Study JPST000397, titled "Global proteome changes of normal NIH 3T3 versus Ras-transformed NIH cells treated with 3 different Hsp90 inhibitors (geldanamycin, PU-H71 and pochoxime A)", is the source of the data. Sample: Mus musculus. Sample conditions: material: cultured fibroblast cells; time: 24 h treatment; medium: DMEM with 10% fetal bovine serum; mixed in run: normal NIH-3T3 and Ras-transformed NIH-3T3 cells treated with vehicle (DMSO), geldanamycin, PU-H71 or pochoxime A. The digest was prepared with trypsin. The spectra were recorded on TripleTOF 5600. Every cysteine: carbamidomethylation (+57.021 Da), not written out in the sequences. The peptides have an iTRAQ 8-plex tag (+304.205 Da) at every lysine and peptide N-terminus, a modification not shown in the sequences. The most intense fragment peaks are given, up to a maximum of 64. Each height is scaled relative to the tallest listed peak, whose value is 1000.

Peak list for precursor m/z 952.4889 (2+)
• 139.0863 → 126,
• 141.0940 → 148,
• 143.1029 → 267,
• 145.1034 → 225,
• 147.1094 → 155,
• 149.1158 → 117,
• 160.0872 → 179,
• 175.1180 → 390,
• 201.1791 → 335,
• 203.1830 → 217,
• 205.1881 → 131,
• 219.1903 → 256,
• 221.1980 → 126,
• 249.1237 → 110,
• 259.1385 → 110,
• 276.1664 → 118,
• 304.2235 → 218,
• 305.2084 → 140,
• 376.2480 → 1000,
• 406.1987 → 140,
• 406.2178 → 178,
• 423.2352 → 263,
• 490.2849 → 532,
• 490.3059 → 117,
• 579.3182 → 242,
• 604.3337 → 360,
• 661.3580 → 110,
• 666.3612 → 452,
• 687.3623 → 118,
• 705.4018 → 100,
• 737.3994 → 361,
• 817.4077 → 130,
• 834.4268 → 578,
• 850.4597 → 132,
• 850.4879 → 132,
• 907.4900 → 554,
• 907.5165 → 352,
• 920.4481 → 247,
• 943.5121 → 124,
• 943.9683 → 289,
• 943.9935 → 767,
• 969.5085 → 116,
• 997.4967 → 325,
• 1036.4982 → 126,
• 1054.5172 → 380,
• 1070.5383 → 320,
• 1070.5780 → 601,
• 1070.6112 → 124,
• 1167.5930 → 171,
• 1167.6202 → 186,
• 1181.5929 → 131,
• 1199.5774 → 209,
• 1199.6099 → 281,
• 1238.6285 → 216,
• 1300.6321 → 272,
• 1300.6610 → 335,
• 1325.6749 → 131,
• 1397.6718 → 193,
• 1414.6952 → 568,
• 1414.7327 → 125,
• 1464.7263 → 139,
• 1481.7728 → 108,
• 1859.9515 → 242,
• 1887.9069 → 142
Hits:
1) ANNTEYGLASGVFTR: very strong
PTMs: only the fixed ones; Chemical formula: C76[13C]7H130N23[15N]O27; Calculated mass: 1902.9742 Da; Error: -5.8 ppm; Intensity explained: 62%; Protein match: Mitochondrial 10-formyltetrahydrofolate dehydrogenase (Aldh1l2, Q8K009); Location: 848-862; Observed mass: 1902.963 Da; Residues the ladder does not order: G11-V12
Assignments:
b1: 376.25
p-NH3^2: 943.99
y10: 1070.58
b5: 834.43
y13: 1414.70
y9: 907.49
b2: 490.28
y6: 666.36
y1: 175.12
b7: 1054.52
y7: 737.40
b3: 604.33
y12: 1300.66
b6: 997.50
y11: 1199.61
y3: 423.24
y5: 579.32
b9: 1238.63
y13-NH3: 1397.67
b8: 1167.59
b12-NH3: 1464.73
y8: 850.49
y11-H2O: 1181.59
b10: 1325.67
b5-NH3: 817.41
b7-H2O: 1036.50
b4-H2O: 687.36
y2: 276.17
int FT: 249.12
y2-NH3: 259.14
b12: 1481.77